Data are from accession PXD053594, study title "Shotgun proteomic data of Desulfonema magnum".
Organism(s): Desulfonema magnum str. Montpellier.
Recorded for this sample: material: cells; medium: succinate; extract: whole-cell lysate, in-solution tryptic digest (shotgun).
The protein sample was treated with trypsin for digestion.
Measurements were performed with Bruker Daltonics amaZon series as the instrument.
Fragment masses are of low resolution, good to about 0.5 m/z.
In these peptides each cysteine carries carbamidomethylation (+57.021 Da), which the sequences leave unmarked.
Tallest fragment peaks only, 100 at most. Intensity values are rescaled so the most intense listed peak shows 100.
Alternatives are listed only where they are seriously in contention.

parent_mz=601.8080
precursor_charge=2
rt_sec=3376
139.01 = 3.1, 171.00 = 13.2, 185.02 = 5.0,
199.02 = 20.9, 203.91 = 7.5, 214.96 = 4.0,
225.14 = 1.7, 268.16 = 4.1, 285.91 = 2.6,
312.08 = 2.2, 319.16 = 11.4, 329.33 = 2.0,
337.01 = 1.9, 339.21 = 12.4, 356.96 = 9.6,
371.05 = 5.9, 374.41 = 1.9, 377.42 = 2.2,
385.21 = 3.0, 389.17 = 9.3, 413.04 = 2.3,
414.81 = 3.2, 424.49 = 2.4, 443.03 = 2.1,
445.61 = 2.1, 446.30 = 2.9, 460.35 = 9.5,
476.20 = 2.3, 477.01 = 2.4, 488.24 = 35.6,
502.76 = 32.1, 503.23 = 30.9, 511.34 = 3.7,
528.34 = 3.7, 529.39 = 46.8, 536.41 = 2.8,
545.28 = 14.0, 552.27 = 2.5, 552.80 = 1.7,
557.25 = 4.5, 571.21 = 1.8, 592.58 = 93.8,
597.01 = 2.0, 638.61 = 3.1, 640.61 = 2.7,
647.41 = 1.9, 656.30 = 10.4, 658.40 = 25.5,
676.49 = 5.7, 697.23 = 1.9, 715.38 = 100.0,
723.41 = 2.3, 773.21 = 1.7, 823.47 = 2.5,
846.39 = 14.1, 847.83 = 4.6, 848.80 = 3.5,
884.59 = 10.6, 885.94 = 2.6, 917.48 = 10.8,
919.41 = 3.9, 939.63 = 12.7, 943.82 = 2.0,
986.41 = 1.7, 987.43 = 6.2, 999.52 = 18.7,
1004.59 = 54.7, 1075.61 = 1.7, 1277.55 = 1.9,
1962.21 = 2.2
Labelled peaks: 199.02 [b2], 268.16 [b3-18], 319.16 [y3], 329.33 [a4], 339.21 [b4-18], 414.81 [y8-18^2+], 460.35 [a5], 488.24 [b5], 502.76 [y10^2+], 511.34 [y5-18], 529.39 [y5], 545.28 [b6], 552.27 [y11^2+], 592.58 [precursor-18^2+], 656.30 [b7-18], 658.40 [y6], 715.38 [y7], 846.39 [y8], 884.59 [b9], 917.48 [y9], 986.41 [y10-18], 987.43 [y10-17], 999.52 [b10], 1004.59 [y10]
First choice: VVSAMGEPIDGK 0.99
Modified residues: none
Elemental formula: C51H87N13O18S
Mass error: +0.1 ppm
Matched intensity: 74%
Cleavages seen: 9 of 11
From protein: ATP synthase subunit alpha (atpA, A0A975BXY0)
Taxon: Desulfonema magnum
Precursor neutral mass: 1201.601 Da
Order not shown by the fragments: P8-I9, G11-K12